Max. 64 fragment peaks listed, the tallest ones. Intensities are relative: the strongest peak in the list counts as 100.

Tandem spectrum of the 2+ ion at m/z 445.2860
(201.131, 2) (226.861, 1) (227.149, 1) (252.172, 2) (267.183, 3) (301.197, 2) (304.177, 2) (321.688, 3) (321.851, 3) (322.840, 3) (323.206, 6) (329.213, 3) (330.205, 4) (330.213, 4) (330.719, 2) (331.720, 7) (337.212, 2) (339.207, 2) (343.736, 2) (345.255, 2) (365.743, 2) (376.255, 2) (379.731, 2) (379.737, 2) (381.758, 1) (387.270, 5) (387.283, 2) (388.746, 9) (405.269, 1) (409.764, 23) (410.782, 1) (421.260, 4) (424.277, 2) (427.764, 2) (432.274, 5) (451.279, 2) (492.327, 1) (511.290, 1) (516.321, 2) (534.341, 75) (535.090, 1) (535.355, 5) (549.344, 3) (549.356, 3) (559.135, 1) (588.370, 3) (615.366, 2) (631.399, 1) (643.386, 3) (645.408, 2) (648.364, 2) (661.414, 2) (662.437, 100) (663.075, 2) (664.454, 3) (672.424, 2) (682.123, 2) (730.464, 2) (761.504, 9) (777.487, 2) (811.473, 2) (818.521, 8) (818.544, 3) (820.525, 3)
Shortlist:
1) AGVKFRVL (confident, 98%)
Modifications: none
Elemental formula: C42H72N12O9
Calculated monoisotopic mass: 888.5545 Da
Share of listed intensity explained: 69%
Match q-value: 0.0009
Source protein: Phosphatidylinositol N-acetylglucosaminyltransferase subunit Q (Pigq, Q9QYT7)
Position in protein: 511-518
Taxon: Mus musculus
Neutral mass: 888.557 Da
Order taken from the database: none
Assignments: y5 = 662.437; y4 = 534.341; y7^2 = 409.764; y6 = 761.504; y7 = 818.521; y5^2 = 331.720; y5-17^2 = 323.206; int. KFR = 432.274; y3 = 387.270; b6^2 = 330.205; b6-17^2 = 321.688; int. FR = 304.177; b4-17 = 339.207; b7^2 = 379.737; y5-17 = 645.408

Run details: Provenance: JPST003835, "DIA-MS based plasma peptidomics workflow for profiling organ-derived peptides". The sample under study is from Mus musculus. Conditions of this sample: material: plasma; extract: endogenous peptide extract. Measurement was carried out with no protease digestion. Instrument = timsTOF HT.